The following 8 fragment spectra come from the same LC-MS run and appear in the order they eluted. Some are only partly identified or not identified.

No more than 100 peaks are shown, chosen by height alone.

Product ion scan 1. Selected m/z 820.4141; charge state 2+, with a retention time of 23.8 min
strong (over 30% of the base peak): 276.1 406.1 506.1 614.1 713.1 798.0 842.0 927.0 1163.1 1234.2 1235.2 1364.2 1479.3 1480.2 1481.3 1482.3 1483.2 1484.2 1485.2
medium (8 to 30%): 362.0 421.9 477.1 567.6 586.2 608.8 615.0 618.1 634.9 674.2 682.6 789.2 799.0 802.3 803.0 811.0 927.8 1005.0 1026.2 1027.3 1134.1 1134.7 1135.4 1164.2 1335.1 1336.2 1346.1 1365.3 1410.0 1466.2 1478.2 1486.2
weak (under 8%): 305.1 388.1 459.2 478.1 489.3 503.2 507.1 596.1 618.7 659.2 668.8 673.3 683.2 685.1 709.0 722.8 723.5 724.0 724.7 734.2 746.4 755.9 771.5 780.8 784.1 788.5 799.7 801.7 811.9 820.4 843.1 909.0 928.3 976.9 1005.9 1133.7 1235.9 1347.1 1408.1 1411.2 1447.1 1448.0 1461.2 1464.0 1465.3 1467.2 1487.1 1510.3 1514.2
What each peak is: y2 at 276.1; y4 at 506.1; y5 at 634.9; y6 at 798.0; y7 at 927.0; y8 at 1026.2; y9 at 1163.1; y10 at 1234.2; b1 at 406.1; b2 at 477.1; b3 at 614.1; b4 at 713.1; b5 at 842.0; b7++ at 567.6; b9 at 1364.2; b9++ at 682.6; b10 at 1465.3; y7-H2O at 909.0; b2-H2O at 459.2; b3-H2O at 596.1; a3 at 586.2; a4 at 685.1; precursor-H2O++ at 811.0; b2 13C at 478.1; y4 13C at 507.1; b3 13C at 615.0; y6 13C at 799.0; b5 13C at 843.1; y7 13C at 927.8; y8 13C at 1027.3; y9 13C at 1164.2; y10 13C at 1235.2; b9 13C at 1365.3
Assignment: (tmtpro)-TAHVEYETETR, very high, 99%
Cleavages seen: 9 of 10; Peptide ends: one end was not made by the enzyme; Stretches of unproven order: T8-E9

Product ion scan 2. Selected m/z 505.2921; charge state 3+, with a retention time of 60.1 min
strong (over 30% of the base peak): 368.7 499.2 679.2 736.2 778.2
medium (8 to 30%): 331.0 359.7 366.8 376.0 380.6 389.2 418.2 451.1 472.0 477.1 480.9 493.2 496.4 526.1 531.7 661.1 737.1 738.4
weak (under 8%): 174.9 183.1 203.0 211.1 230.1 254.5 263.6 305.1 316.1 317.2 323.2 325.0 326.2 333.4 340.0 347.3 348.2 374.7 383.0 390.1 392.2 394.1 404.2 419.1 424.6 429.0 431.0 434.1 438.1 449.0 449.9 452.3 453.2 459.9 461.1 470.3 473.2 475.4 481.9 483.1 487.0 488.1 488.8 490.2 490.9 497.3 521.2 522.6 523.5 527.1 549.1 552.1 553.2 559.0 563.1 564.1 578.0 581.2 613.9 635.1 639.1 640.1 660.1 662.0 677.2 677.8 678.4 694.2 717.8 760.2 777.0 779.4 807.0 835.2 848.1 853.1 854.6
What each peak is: y3 at 389.2; y4 at 526.1; y5 at 639.1; y6 at 736.2; y6++ at 368.7; y7++ at 418.2; b2 at 521.2; b3 at 578.0; b4 at 679.2; b5 at 778.2; y6-H2O++ at 359.7; b5-H2O++ at 380.6; a2 at 493.2; b4-H2O or b10-H2O++ at 661.1; precursor-H2O+++ at 499.2; y3 13C at 390.1; y4 13C at 527.1; y5 13C at 640.1; y6 13C at 737.1
Assignment: (tmtpro)-SEGTVPLHTLR, very high, 99%
Cleavages seen: 7 of 10; Peptide ends: one end was not made by the enzyme; Stretches of unproven order: S1-E2, T9-R11

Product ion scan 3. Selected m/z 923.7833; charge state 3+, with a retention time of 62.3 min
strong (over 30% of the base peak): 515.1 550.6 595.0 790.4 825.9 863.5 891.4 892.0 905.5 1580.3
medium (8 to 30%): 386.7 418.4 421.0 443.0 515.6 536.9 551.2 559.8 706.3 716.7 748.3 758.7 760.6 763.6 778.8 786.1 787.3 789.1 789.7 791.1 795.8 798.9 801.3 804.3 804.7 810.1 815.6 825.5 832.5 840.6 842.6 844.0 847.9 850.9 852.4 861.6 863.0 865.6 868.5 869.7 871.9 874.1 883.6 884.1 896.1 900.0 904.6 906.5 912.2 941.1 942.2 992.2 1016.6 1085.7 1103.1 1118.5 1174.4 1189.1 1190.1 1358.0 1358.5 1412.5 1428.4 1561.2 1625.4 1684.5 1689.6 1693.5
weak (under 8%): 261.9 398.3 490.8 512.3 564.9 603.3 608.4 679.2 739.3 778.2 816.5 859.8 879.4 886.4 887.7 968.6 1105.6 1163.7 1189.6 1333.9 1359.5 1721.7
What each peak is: y4 at 512.3; y18++ at 861.6; b5 at 789.7; b13 at 1358.0; b15++ at 763.6; b22++ at 1085.7; y8-H2O at 868.5; b24-H2O++ at 1163.7; y16++ or b16-H2O++ at 790.4; y8-H2O 13C at 869.7
Assignment: (tmtpro)-GLNEAGGGSAAPAPAAASQTGESSYSR picked at isotope +1, high, 90%
Cleavages seen: 6 of 26; Stretches of unproven order: G1-A5, G6-S9, A10-A13, P14-A15, A16-E22, S24-R27

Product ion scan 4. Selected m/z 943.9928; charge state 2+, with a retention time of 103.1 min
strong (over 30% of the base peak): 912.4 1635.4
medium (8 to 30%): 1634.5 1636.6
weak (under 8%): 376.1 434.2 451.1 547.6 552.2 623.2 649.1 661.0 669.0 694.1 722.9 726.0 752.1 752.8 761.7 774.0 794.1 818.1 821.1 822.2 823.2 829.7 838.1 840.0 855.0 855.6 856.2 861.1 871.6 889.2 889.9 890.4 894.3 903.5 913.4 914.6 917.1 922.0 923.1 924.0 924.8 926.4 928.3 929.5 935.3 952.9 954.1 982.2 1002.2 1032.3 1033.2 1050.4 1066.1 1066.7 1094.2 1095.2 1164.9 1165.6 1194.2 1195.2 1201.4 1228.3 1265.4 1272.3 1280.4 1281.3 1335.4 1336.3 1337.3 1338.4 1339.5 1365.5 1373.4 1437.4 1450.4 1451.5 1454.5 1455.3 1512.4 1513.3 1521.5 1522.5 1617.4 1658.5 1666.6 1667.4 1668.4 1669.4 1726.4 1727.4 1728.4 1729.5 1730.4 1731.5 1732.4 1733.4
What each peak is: b14 at 1634.5
Assignment: (tmtpro)-ESQSSTGIGEGIAIPH, low, 45%; or other, low, 55%

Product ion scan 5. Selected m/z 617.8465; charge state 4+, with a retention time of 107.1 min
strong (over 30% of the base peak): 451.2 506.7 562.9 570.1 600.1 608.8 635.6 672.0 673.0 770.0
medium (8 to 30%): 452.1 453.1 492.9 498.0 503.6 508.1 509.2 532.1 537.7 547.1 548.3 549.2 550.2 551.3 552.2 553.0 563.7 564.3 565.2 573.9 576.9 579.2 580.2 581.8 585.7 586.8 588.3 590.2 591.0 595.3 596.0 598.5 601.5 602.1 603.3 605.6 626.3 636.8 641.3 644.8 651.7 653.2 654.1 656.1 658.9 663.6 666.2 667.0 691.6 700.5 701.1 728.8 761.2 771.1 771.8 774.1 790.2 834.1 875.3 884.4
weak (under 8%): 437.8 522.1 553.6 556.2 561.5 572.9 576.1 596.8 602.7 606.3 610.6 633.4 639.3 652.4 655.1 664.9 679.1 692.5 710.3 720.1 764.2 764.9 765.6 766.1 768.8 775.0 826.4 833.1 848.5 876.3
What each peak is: y1 at 451.2; y2 at 564.3; y10++ at 728.8; y12+++ at 570.1; b4 at 761.2; b6++ at 506.7; b13++ at 884.4; y1 13C at 452.1; y2 13C at 565.2
Assignment: (tmtpro)-IEVDNHIAN(deam)QITNHIK(tmtpro), low, 55%; or (tmtpro)-IEVDNHIANQITN(deam)HIK(tmtpro), very low, 30%; or (tmtpro)-IEVDNHIANQ(deam)ITNHIK(tmtpro), very low, 10%
The peaks do not settle the modification site.

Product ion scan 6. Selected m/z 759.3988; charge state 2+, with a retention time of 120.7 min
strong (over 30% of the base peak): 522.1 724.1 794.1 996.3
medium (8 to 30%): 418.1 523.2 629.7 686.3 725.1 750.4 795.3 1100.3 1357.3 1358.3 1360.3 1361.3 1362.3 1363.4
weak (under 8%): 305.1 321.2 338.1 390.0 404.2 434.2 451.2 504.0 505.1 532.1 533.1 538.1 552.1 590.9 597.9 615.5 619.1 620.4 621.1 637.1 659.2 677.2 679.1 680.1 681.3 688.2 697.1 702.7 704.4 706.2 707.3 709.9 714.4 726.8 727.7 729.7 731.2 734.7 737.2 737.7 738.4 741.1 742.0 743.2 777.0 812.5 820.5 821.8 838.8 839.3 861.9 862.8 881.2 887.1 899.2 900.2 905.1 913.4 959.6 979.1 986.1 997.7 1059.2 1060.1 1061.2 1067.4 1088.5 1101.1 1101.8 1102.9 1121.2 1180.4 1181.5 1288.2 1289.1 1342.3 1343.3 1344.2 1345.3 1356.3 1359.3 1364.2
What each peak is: y4 at 522.1; y5 at 637.1; y6 at 724.1; y9 at 1100.3; b1 at 418.1; b2 at 532.1; b3 at 679.1; b4 at 794.1; b5 at 881.2; b6 at 996.3; b7 at 1067.4; b8 at 1180.4; y5-H2O at 619.1; y6-H2O at 706.2; a1 at 390.0; precursor-H2O++ at 750.4; y4 13C at 523.2; b2 13C at 533.1; y6-H2O 13C at 707.3; y6 13C at 725.1; b4 13C at 795.3; y9 13C at 1101.1; b8 13C at 1181.5
Assignment: (tmtpro)-LNFDSN(deam)ALYR, very high, 99%
Cleavages seen: 8 of 9; Stretches of unproven order: Y9-R10

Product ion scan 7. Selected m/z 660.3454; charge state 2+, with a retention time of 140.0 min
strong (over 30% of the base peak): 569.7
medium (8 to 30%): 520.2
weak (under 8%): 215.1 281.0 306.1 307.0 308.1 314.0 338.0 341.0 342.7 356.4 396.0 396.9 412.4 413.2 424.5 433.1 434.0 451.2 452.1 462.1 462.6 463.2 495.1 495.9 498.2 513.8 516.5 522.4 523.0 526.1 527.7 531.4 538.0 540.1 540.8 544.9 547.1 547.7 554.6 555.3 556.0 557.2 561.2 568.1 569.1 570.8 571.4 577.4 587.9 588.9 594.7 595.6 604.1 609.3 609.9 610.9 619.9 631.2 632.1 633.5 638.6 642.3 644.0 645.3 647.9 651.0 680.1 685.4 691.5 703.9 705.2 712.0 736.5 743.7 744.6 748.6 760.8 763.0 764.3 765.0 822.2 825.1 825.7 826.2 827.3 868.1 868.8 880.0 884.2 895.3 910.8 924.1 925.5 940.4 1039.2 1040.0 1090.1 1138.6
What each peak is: b1 at 452.1; b5 at 924.1; b6 at 1039.2; b6++ at 520.2; precursor-H2O++ at 651.0; b6 13C at 1040.0
Assignment: (tmtpro)-M(ox)PYIVDVY, moderate, 80%; or other, very low, 20%

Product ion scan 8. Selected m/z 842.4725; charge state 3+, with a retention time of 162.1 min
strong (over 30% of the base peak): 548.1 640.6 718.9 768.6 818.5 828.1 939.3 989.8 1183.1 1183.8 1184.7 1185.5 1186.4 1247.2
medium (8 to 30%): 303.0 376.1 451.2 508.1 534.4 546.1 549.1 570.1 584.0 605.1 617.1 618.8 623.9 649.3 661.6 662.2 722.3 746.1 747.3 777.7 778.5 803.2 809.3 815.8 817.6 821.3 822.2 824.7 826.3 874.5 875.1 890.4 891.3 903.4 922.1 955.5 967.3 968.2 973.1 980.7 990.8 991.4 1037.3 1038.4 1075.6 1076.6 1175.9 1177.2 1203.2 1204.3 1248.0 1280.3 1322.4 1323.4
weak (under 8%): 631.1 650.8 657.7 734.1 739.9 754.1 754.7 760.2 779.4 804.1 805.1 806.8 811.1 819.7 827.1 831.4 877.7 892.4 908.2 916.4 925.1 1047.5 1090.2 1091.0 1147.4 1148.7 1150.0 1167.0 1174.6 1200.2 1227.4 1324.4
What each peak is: none
Assignment: no confident match

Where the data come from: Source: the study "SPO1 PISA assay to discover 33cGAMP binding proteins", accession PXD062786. The sample was prepared from Bacillus phage SPO1. Infected lysate plus ligand (200 µM) heated 48–58 °C; soluble fraction reduced, alkylated, precipitated, trypsin/LysC digested, TMTpro 16-plex labelled, pooled, high-pH fractionated (6); Orbitrap Eclipse with FAIMS, 180-min nanoLC, SPS-MS3 quantification. Recorded for this sample: material: phage-infected cell lysate; extract: soluble protein after heat treatment (PISA); multiplexed conditions: buffer control, 3′3′-cGAMP 200 µM, 3′3′-cGG 200 µM; heat gradient 48–58 °C. Protease used: trypsin. Setup: Orbitrap Eclipse, CID. Expect fragment mass errors of up to 0.5 m/z.